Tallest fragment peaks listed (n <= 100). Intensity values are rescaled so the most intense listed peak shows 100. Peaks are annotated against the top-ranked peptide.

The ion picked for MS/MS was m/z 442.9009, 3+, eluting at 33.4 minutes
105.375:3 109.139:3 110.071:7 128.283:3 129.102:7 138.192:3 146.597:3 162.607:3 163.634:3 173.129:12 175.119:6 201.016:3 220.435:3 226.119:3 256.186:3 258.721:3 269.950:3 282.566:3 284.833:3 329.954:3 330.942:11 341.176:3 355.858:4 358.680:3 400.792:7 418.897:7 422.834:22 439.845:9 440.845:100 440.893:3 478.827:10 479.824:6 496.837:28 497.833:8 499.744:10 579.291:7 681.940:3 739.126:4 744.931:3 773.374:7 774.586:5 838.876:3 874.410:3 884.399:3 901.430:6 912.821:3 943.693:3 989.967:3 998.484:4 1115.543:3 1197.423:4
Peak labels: 175.119 is y1 +R; 579.291 is y4 +FQE; 358.680 is y5^2+ +H; 773.374 is y6 +G; 901.430 is y7 +Q; 998.484 is y8 +P; 499.744 is y8^2+; 884.399 is y7-17; 110.071 is imm(H)
Possible sequences:
- KSLPQGHFQER: very likely
Molecular formula: C58H91N19O17
Intensity explained: 15%
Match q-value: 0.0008
Source protein: Transcription termination factor 2 (TTF2, Q9UNY4)
Protein's organism: Homo sapiens
Precursor neutral mass: 1325.681 Da

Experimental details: Source species: Homo sapiens. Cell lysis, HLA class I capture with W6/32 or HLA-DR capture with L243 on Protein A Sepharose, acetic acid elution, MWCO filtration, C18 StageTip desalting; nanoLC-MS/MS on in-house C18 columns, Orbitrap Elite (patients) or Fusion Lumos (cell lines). Conditions of this sample: material: peripheral blood mononuclear cells; clinical group: acute myeloid leukemia; extract: HLA-bound peptides (immunoprecipitation). Take into account that no protease digestion was applied to these peptides. Fragmented by HCD.